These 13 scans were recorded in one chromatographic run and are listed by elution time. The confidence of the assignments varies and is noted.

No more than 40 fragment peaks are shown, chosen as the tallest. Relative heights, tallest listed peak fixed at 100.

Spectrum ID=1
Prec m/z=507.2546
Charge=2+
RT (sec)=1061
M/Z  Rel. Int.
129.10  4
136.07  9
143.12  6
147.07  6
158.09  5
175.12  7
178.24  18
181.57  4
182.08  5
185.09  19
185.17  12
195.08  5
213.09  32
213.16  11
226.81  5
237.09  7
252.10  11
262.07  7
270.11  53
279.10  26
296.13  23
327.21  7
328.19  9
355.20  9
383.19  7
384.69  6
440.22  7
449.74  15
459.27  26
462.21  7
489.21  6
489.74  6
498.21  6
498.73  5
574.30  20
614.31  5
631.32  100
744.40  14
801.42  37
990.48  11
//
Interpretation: DPGLGN[+0.9840]GGLGR - 99%
PTMs: deamidation on N6 | Calculated monoisotopic mass: 1012.4938 Da | Protein match: Uncharacterized protein (I4F81_011762, A0ACC3CG76) | Location: 164-174
Peak identities:
631.32	y7+
270.11	b3+
801.42	y9+
213.09	b2+
459.27	y5+
574.30	y6+
185.09	a2+
449.74	y10++
744.40	y8+
252.10	b3-H2O+
355.20	a4+
383.19	b4+
175.12	y1+
440.22	b5+
158.09	y1-NH3+

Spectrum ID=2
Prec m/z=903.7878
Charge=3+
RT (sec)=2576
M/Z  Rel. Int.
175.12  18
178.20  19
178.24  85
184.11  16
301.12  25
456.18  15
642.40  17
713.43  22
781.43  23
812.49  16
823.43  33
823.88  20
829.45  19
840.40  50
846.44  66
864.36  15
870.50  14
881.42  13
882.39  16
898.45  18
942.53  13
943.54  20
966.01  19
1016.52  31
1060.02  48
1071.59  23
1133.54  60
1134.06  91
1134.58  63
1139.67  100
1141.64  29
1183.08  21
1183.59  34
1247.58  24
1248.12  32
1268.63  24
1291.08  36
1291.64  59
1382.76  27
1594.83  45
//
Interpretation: KSEVFSTAVDNQPNVEIQVLQGER plus a sodium ion in place of a proton (+21.982 Da), site not determined - 40%; other - 60%
Peak identities:
1133.54	y20++
1060.02	y19++
1183.59	y21++ M+1
823.43	y14++
1016.52	y18++
1183.08	y21++
829.45	y7+
175.12	y1+
942.53	y8+

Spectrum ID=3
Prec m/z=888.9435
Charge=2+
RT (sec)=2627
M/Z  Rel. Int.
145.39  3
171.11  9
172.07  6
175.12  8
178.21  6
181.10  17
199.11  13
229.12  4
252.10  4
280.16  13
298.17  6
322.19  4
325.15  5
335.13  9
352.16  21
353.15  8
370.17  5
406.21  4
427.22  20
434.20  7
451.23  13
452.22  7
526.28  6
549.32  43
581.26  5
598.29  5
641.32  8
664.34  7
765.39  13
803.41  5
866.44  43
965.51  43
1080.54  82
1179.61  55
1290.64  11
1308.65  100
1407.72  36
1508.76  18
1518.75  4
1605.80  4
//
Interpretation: no confident match

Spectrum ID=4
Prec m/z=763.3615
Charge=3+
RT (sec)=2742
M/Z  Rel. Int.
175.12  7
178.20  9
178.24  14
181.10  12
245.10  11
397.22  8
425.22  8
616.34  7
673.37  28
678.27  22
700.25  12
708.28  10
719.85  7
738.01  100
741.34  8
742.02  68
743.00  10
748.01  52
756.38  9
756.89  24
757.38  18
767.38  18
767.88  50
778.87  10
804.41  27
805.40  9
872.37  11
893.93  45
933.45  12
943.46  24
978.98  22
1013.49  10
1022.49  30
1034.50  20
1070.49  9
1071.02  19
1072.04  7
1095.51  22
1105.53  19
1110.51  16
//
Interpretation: no confident match

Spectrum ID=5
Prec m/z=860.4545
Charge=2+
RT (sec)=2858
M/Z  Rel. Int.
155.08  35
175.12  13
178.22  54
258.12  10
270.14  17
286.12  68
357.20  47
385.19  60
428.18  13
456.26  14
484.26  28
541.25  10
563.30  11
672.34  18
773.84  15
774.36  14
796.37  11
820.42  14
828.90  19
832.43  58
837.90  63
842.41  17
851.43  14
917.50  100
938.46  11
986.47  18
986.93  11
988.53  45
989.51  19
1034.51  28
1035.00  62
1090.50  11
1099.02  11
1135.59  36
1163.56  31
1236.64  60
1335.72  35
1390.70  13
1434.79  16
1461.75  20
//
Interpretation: PGMVVTFAPSGLSTEVK - 99%
PTMs: none | Calculated monoisotopic mass: 1718.8913 Da | Protein match: Elongation factor 1-alpha (Q8LPC4) | Location: 266-282
Peak identities:
917.50	y9+
286.12	b3+
1236.64	y12+
385.19	b4+
357.20	a4+
988.53	y10+
1135.59	y11+
1335.72	y13+
155.08	b2+
484.26	b5+
1434.79	y14+
456.26	a5+
563.30	y5+
258.12	a3+

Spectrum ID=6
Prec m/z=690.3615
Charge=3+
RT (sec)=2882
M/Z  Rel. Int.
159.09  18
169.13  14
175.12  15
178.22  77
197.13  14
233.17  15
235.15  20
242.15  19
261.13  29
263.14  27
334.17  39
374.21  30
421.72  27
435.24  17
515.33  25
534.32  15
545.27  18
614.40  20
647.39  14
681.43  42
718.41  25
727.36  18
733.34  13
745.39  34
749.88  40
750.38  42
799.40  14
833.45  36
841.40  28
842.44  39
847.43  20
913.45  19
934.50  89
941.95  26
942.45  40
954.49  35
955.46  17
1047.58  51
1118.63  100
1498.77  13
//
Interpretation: M[+15.9949]LLPVPSFNVINGGSHAGNK picked at isotope +1 - 90%
PTMs: oxidation on M1 | Calculated monoisotopic mass: 2067.0571 Da | Protein match: Uncharacterized protein (I4F81_000164, A0ACC3BJ79) | Location: 153-172
Peak identities:
750.38	y15++ M+1
749.88	y15++
954.49	y10+
374.21	b3+
261.13	b2+
841.40	y9+
727.36	y8+
197.13	b2-CH4SO+
799.40	y16++
1498.77	y15+

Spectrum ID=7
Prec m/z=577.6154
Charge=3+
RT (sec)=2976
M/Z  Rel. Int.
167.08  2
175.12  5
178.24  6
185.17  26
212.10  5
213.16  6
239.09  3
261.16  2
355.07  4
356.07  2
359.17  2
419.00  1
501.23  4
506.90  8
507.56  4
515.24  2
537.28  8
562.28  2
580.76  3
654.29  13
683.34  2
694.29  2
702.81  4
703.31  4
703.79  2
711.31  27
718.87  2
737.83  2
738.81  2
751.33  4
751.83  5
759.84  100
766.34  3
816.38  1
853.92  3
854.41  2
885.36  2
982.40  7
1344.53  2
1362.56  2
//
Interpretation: VIPNFMIQGGDFTNR with a sodium ion in place of a proton (+21.982 Da) (unlocalised) - 90%
Protein match: Uncharacterized protein (I4F81_004233, A0ACC3BUU5) | Location: 106-120
Peak identities:
759.84	y13++
711.31	y12++
185.17	a2+
654.29	y11++
537.28	y4+
506.90	y13+++
213.16	b2+
751.83	y13-NH3++ M+1
212.10	int. PN
175.12	y1+
751.33	y13-NH3++
703.31	y12-NH3++ M+1
702.81	y12-NH3++
580.76	y10++
359.17	int. PNF
515.24	y9++
816.38	y14++

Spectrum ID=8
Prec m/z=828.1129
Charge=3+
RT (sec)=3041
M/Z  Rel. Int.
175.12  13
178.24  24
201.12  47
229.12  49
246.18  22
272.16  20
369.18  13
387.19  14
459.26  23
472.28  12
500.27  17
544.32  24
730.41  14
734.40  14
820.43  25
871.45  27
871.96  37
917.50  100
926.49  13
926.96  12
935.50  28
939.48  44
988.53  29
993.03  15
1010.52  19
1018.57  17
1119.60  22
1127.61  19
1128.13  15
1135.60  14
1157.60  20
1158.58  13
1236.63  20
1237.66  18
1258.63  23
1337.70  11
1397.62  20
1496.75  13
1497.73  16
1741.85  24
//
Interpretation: VETGLIKPGMVVTFAPSGLSTEVK with a sodium ion in place of a proton (+21.982 Da) (unlocalised) - 40%; other - 60%
Peak identities:
229.12	b2+
201.12	a2+
939.48	y9+
935.50	y18++
871.45	y17++
1741.85	y17+
1258.63	y12+
246.18	y2+
1157.60	y11+
272.16	int. TGL
1010.52	y10+
1127.61	y22++
500.27	b5+
993.03	b20++
387.19	b4+
369.18	b4-H2O+
926.49	y18-H2O++
472.28	a5+
926.96	y18-NH3++

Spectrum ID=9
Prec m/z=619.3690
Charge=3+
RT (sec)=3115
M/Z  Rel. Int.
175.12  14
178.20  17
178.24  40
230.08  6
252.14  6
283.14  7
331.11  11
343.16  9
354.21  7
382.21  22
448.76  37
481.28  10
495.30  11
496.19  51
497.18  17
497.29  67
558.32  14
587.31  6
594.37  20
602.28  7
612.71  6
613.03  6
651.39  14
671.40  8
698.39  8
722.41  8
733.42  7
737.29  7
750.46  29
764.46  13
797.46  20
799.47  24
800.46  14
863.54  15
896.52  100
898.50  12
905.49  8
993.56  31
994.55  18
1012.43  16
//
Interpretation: not identified

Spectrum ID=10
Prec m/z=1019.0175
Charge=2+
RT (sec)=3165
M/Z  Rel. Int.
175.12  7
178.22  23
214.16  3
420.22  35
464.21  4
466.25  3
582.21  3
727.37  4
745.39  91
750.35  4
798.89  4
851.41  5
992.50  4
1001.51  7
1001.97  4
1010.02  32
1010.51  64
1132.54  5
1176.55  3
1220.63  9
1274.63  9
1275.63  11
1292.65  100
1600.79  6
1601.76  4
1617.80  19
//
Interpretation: QIAELGIYPAVDPLDSASR plus a sodium ion in place of a proton (+21.982 Da), site not determined - 35%; other - 65%
Peak identities:
1292.65	b12+
745.39	y7+
1010.51	p-NH3++
420.22	y4+
1010.02	p-H2O++
1617.80	b15+
1275.63	b12-NH3+
1274.63	b12-H2O+
175.12	y1+
1600.79	b15-NH3+
727.37	y7-H2O+
464.21	b4+
214.16	a2+

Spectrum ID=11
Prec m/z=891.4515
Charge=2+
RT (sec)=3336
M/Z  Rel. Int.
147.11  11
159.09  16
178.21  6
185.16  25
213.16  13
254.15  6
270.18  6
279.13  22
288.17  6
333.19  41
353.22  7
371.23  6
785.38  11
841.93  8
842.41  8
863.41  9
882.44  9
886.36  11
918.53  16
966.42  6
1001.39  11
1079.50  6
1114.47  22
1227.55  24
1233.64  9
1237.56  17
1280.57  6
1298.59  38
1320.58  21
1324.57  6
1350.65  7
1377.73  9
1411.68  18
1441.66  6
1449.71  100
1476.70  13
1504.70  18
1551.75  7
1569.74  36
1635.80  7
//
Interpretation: VLGTLALLDEGETDWK with a sodium ion in place of a proton (+21.982 Da) (unlocalised) - 90%
Protein match: Uncharacterized protein (I4F81_012472, A0ACC3CIR9) | Location: 206-221
Peak identities:
1449.71	b14+
333.19	y2+
1298.59	y11+
1569.74	y14+
185.16	a2+
1227.55	y10+
1114.47	y9+
1411.68	y12+
159.09	imm. W
918.53	b9+
213.16	b2+
147.11	y1+
785.38	y14++
1001.39	y8+
1233.64	b12+
882.44	p-H2O++
841.93	y15++
1635.80	b15+
1551.75	y14-H2O+
353.22	b4-H2O+
270.18	b3+
371.23	b4+
1280.57	y11-H2O+

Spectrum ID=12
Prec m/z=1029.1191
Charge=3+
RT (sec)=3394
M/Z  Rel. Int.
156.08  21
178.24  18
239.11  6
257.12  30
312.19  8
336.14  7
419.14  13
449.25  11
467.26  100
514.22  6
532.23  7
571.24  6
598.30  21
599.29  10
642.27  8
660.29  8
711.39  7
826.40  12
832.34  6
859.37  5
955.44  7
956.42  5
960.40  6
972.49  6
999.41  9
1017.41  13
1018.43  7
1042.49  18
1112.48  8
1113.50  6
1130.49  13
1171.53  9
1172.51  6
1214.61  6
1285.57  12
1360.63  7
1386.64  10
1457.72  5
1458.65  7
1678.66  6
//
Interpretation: TSDDLGAGDQGIMFGYATNESEDLMPLTH - 99%
PTMs: none | Calculated monoisotopic mass: 3084.3328 Da
Peak identities:
467.26	y4+
257.12	y2+
156.08	y1+
598.30	y5+
1042.49	y9+
419.14	b4+
1017.41	b11+
1130.49	b12+
1285.57	y11+
826.40	y7+
449.25	y4-H2O+
1386.64	y12+
999.41	b11-H2O+
1171.53	y10+
312.19	int. PLT
1112.48	b12-H2O+
660.29	b7+
642.27	b7-H2O+
955.44	y8+
532.23	b5+
711.39	y6+
336.14	int. MFG
239.11	y2-H2O+
571.24	b6-H2O+
514.22	b5-H2O+
960.40	b10+
832.34	b9+

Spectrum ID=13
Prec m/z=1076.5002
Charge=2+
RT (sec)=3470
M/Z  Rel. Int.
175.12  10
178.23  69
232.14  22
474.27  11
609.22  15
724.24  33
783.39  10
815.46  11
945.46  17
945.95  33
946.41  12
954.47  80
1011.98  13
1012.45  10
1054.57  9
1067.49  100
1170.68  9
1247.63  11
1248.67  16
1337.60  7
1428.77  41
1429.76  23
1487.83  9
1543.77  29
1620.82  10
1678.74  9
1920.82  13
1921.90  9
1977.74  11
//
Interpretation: not identified

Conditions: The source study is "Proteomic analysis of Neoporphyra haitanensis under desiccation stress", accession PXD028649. Organism of origin: Pyropia haitanensis. The study asks how the intertidal red alga Neoporphyra haitanensis responds at the protein level to desiccation and rehydration cycling. Thalli were air-dried to set relative water contents and then rehydrated. These runs compare fully hydrated thalli with thalli dried to 5% relative water content, using label-free proteomics. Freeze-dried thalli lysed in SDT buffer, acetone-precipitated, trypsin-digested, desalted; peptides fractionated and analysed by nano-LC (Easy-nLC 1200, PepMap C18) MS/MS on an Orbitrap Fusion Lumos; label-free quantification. Recorded for this sample: material: thalli; treatment: desiccation to 5% relative water content. Proteins were cut into peptides with trypsin. MS/MS on Orbitrap Fusion Lumos, fragmentation by HCD.